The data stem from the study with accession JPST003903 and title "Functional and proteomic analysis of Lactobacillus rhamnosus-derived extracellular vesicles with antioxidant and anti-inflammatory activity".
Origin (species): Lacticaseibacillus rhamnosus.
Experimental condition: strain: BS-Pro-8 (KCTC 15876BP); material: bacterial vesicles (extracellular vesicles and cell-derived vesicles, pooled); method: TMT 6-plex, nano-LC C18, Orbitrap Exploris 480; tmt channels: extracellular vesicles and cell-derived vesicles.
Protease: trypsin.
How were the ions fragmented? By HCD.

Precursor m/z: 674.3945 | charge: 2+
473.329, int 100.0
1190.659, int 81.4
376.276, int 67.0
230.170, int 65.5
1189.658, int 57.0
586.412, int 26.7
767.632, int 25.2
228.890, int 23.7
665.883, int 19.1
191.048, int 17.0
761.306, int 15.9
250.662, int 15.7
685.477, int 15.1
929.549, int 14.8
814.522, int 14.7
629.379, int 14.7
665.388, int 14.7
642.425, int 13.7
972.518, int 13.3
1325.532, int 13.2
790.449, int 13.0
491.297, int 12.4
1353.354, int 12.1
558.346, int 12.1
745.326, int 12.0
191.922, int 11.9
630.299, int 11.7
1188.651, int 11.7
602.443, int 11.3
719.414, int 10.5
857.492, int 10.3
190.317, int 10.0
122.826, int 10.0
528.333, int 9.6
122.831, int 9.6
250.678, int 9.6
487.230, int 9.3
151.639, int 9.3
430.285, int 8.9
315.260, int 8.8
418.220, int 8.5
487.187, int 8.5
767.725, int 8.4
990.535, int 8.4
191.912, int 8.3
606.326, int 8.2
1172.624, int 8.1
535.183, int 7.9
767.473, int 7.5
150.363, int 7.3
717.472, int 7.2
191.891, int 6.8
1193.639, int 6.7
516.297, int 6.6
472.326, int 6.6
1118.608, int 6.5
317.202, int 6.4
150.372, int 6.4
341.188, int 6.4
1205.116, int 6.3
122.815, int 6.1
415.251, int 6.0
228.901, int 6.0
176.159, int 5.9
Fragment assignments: 376.276 y1; 491.297 y2; 719.414 y4; 790.449 y5; 558.346 b3; 629.379 b4; 857.492 b6; 972.518 b7; 315.260 a1; 665.388 parent-H2O++; 665.883 parent-NH3++; 230.170 whole tag
Shortlist: {"(+229.16)-LTNADIDK(+229.16)": "85%"}
Theoretical neutral mass: 1346.7811 Da
Bond coverage: 4 of 7
Precursor neutral mass: 1346.774 Da